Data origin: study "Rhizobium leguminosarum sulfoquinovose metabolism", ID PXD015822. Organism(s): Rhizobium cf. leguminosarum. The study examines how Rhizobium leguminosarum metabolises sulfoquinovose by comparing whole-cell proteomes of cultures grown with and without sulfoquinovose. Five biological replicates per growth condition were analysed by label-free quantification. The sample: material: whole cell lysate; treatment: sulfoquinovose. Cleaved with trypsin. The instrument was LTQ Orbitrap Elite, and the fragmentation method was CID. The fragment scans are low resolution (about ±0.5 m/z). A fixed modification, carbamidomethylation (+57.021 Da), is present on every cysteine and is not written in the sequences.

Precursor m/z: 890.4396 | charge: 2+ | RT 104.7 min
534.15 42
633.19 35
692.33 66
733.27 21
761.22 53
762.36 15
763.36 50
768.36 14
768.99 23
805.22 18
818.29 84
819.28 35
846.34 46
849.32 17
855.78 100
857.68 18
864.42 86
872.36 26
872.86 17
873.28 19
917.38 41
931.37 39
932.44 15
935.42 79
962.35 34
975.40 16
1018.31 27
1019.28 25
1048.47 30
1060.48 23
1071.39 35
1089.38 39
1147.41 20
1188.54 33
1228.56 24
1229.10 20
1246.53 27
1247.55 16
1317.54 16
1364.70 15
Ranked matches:
* MAFLEQELGGAVDLMR (99%)
Modified residues: none | Chemical formula: C77H126N20O24S2 | Monoisotopic mass: 1778.8695 Da | Mass error: -2.7 ppm | Intensity explained: 39% | Backbone bonds with an ion: 8 of 15 | Observed mass: 1778.865 Da | Residues the ladder does not order: M1-L4, G10-A11, D13-R16
Peaks accounted for: y4 (534.15), y5 (633.19), y7 (761.22), y8 (818.29), y9 (931.37), y10 (1060.48), y11 (1188.54), y12 (1317.54), b7 (849.32), b8 (962.35), b11 (1147.41), b12 (1246.53), b12-H2O (1228.56), y7 isotope (762.36), y8 isotope (819.28), y9 isotope (932.44), b12 isotope (1247.55)